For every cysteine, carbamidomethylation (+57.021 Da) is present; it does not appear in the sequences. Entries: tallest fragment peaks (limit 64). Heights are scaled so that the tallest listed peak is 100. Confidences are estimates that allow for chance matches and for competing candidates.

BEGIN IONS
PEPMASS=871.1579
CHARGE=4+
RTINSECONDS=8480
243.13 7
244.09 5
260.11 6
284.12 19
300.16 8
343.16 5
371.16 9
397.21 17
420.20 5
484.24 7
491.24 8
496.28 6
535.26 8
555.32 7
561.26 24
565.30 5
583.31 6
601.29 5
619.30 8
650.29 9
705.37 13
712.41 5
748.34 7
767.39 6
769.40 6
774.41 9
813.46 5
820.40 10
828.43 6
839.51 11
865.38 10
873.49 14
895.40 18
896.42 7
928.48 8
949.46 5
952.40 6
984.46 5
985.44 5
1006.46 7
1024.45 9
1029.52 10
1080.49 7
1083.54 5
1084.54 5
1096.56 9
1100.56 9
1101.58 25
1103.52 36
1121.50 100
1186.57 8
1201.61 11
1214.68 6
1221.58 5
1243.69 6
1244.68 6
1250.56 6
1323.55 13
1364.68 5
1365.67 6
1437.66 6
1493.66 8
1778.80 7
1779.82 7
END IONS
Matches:
- RYSQDGSASQGGELGWVSPGELVPEFEQAMNR | good, 90%
Elemental formula: C149H225N43O52S
Monoisotopic mass: 3480.6004 Da
Error: +0.6 ppm
Intensity explained: 48%
Cleavages seen: 15 of 31
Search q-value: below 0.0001
Species: Cupriavidus metallidurans
Stretches of unproven order: R1-Q4, G6-A8, G11-E13, L14-G15, W16-V17, S18-V23, M30-R32
Peak identities:
| m/z | ion |
|---|---|
| 420.20 | y3 |
| 491.24 | y4 |
| 619.30 | y5 |
| 748.34 | y6 |
| 895.40 | y7 |
| 1024.45 | y8 |
| 1121.50 | y9 |
| 561.26 | y9^2+ |
| 535.26 | b4 |
| 650.29 | b5 |
| 865.38 | b8 |
| 952.40 | b9 |
| 1080.49 | b10 |
| 1323.55 | b13 |
| 1493.66 | b15 |
| 1778.80 | b17 |
| 1006.46 | y8-18 |
| 284.12 | internal PGE |
| 300.16 | internal GEL |
| 371.16 | internal SPGE |
| 397.21 | internal PGEL |
| 496.28 | internal PGELV |
Likely also present: ERFDLLVLDLM(+15.99)M(+15.99)PGEDGLSICR/3 at m/z 871.09, with y6 705.37, b6 774.41, y7 820.40, b7 873.49, y10 1103.52, b10 1214.68

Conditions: The sample analysed here came from Cupriavidus metallidurans CH34. Digest: trypsin. The instrument was Orbitrap Exploris 480, and the fragmentation method was HCD.